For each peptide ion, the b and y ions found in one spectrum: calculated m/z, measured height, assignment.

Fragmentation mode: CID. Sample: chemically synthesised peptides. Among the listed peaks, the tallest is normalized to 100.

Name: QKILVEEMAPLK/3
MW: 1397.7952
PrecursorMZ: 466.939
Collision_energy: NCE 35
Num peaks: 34
129.084 1 b2 2+
147.113 5 y1
179.128 1 y3 2+
214.647 9 y4 2+
242.168 3 b4 2+
257.161 3 b2
260.197 6 y2
280.167 14 y5 2+
291.702 24 b5 2+
344.689 13 y6 2+
356.224 40 b6 2+
357.250 100 y3
370.245 4 b3
409.210 35 y7 2+
420.745 40 b7 2+
428.287 70 y4
458.744 55 y8 2+
483.329 7 b4
486.265 17 b8 2+
515.286 7 y9 2+
521.784 16 b9 2+
559.327 87 y5
571.828 12 y10 2+
582.397 25 b5
626.852 15 b11 2+
635.876 11 y11 2+
688.370 92 y6
711.440 14 b6
817.412 38 y7
840.483 8 b7
916.481 2 y8
1029.565 1 y9
1042.560 1 b9
1139.613 1 b10

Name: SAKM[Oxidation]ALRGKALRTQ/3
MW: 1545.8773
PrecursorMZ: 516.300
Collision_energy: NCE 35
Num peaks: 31
147.076 1 y1
159.076 1 b2
248.124 1 y2
253.126 1 b5 2+
259.158 1 y4 2+
287.171 5 b3
294.677 1 y5 2+
358.724 1 y6 2+
387.235 9 y7 2+
387.718 9 b7 2+
404.225 2 y3
416.229 2 b8 2+
434.207 6 b4
465.286 13 y8 2+
480.276 27 b9 2+
517.309 1 y4
521.828 3 y9 2+
557.346 47 y10 2+
572.337 2 b11 2+
588.346 23 y5
618.328 3 b6
630.864 100 y11 2+
650.388 2 b12 2+
694.911 27 y12 2+
700.911 9 b13 2+
716.441 3 y6
730.430 2 y13 2+
773.463 8 y7
774.429 5 b7
831.451 1 b8
959.545 1 b9

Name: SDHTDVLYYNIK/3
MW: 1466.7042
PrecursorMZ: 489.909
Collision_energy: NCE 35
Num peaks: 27
147.113 1 y1
203.066 1 b2
221.090 1 b4 2+
260.197 1 y2
269.155 2 y4 2+
278.604 1 b5 2+
328.138 7 b6 2+
350.687 50 y5 2+
374.240 4 y3
384.680 71 b7 2+
407.229 32 y6 2+
441.173 1 b4
456.763 2 y7 2+
466.211 48 b8 2+
537.303 46 y4
547.743 4 b9 2+
556.200 3 b5
564.800 1 y9 2+
604.765 1 b10 2+
633.330 1 y10 2+
655.268 36 b6
661.307 3 b11 2+
700.366 100 y5
768.352 27 b7
813.451 8 y6
931.416 1 b8
1208.522 1 b10

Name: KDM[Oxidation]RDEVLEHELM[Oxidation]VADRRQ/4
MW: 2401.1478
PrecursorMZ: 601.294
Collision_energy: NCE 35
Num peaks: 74
183.093 2 b4 3+
192.107 1 y4 3+
196.086 1 b3 2+
221.436 1 b5 3+
230.143 52 y3 2+
244.129 12 b2
248.809 2 y6 3+
264.450 1 b6 3+
274.136 1 b4 2+
287.656 2 y4 2+
297.473 1 b7 3+
303.178 3 y2
323.175 7 y5 2+
331.650 10 b5 2+
335.167 1 b8 3+
335.515 1 y8 3+
378.182 4 b9 3+
378.529 4 y9 3+
391.165 3 b3
396.171 8 b6 2+
424.216 23 y10 3+
445.705 9 b7 2+
446.227 10 y7 2+
459.279 16 y3
466.882 4 b11 3+
467.230 7 y11 3+
502.247 41 b8 2+
502.769 41 y8 2+
504.577 8 b12 3+
504.924 21 y12 3+
537.947 36 y13 3+
547.266 10 b4
553.589 56 b13 3+
566.769 24 b9 2+
567.290 56 y9 2+
574.306 27 y4
610.290 2 b15 3+
619.304 5 y15 3+
635.820 86 y10 2+
645.343 7 y5
648.633 4 b16 3+
662.293 12 b5
671.337 10 y16 3+
700.341 72 y11 2+
700.666 72 b17 3+
720.349 100 y17 3+
744.411 7 y6
752.700 18 b18 3+
756.362 11 b12 2+
756.883 39 y12 2+
758.692 55 y18 3+
791.335 10 b6
806.417 14 y13 2+
829.879 22 b13 2+
870.939 18 y14 2+
879.413 1 b14 2+
890.404 10 b7
891.447 5 y7
928.452 3 y15 2+
972.445 40 b16 2+
1003.488 4 b8
1004.531 3 y8
1006.503 1 y16 2+
1050.496 1 b17 2+
1080.020 1 y17 2+
1128.547 1 b18 2+
1132.530 5 b9
1133.573 4 y9
1137.534 1 y18 2+
1269.589 1 b10
1270.632 1 y10
1398.632 1 b11
1511.716 1 b12
1512.759 1 y12

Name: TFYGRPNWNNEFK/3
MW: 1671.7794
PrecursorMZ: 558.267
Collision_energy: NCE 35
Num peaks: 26
212.116 1 y3 2+
249.123 6 b2
269.137 1 y4 2+
294.181 1 y2
313.158 1 b5 2+
326.158 1 y5 2+
412.187 1 b3
418.706 1 b7 2+
419.198 1 y6 2+
423.224 1 y3
469.208 1 b4
476.220 1 y7 2+
511.746 1 b8 2+
524.746 1 y8 2+
537.267 1 y4
568.767 1 b9 2+
625.309 1 b5
625.789 1 b10 2+
631.307 9 y10 2+
651.310 1 y5
690.310 1 b11 2+
712.839 100 y11 2+
836.405 1 b7
837.389 1 y6
1022.484 1 b8
1048.485 1 y8

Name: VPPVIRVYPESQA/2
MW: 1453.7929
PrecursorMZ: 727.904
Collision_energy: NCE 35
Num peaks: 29
218.114 1 y2
294.181 2 b3
305.146 4 y3
381.255 1 b7 2+
393.250 2 b4
434.188 1 y4
475.241 1 y8 2+
506.334 4 b5
511.313 1 b9 2+
531.241 73 y5
575.835 3 b10 2+
581.317 1 y10 2+
619.351 3 b11 2+
629.843 9 y11 2+
662.435 7 b6
678.370 98 y12 2+
683.380 23 b12 2+
694.304 12 y6
761.503 14 b7
793.373 3 y7
924.567 100 b8
949.474 6 y8
1021.619 2 b9
1062.558 5 y9
1150.662 8 b10
1161.626 2 y10
1237.694 6 b11
1258.679 45 y11
1355.732 1 y12

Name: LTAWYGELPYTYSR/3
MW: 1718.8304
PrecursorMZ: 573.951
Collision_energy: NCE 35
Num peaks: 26
175.119 2 y1
213.111 1 y3 2+
215.139 18 b2
262.151 32 y2
286.176 6 b3
345.166 3 y5 2+
393.693 34 y6 2+
425.214 5 y3
450.235 12 y7 2+
472.255 20 b4
526.262 13 y4
543.267 18 y9 2+
624.798 6 y10 2+
635.319 30 b5
689.325 9 y5
692.340 10 b6
717.838 9 y11 2+
753.357 19 y12 2+
786.378 22 y6
821.383 94 b7
899.462 3 y7
934.467 100 b8
1031.520 1 b9
1085.526 1 y9
1194.583 1 b10
1295.631 1 b11

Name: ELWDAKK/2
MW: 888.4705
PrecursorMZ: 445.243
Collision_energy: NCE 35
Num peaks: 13
147.113 11 y1
243.134 15 b2
275.208 6 y2
324.179 18 y5 2+
346.245 37 y3
380.721 30 y6 2+
429.213 6 b3
461.272 31 y4
544.240 8 b4
615.277 8 b5
647.351 100 y5
743.372 14 b6
760.435 2 y6

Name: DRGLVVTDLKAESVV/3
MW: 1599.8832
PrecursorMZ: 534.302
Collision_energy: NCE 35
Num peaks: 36
165.082 1 b3 2+
217.155 1 y2
271.158 1 b5 2+
272.135 1 b2
304.187 2 y3
316.684 1 y6 2+
320.692 1 b6 2+
329.157 1 b3
371.216 1 b7 2+
373.226 1 y7 2+
428.730 2 b8 2+
430.740 1 y8 2+
433.229 1 y4
442.241 1 b4
481.264 2 y9 2+
485.272 3 b9 2+
504.266 2 y5
541.309 1 b5
549.319 1 b10 2+
580.332 1 y11 2+
584.838 2 b11 2+
632.361 1 y6
640.378 2 b6
649.359 16 b12 2+
665.385 1 y13 2+
692.875 7 b13 2+
741.425 3 b7
742.409 100 b14 2+
743.435 15 y14 2+
745.445 1 y7
856.452 1 b8
860.472 1 y8
961.520 1 y9
969.536 1 b9
1060.589 1 y10
1097.631 1 b10

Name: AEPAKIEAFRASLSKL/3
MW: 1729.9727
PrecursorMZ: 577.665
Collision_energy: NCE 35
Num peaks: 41
174.118 1 y3 2+
201.087 5 b2
249.140 1 b5 2+
260.197 1 y2
298.140 1 b3
347.229 1 y3
369.177 1 b4
370.203 1 b7 2+
387.745 1 y7 2+
460.313 1 y4
461.279 4 y8 2+
479.256 1 b9 2+
496.798 6 y9 2+
497.272 6 b5
547.345 2 y5
557.306 1 b10 2+
561.319 4 y10 2+
592.825 6 b11 2+
610.356 1 b6
617.861 6 y11 2+
618.382 7 y6
636.341 9 b12 2+
681.909 11 y12 2+
692.883 3 b13 2+
717.427 6 y13 2+
736.399 7 b14 2+
739.398 2 b7
765.954 100 y14 2+
774.483 1 y7
800.446 19 b15 2+
830.475 1 y15 2+
921.552 1 y8
957.504 1 b9
992.589 1 y9
1113.605 1 b10
1121.631 1 y10
1184.642 1 b11
1234.715 1 y11
1271.674 1 b12
1384.758 1 b13
1471.790 1 b14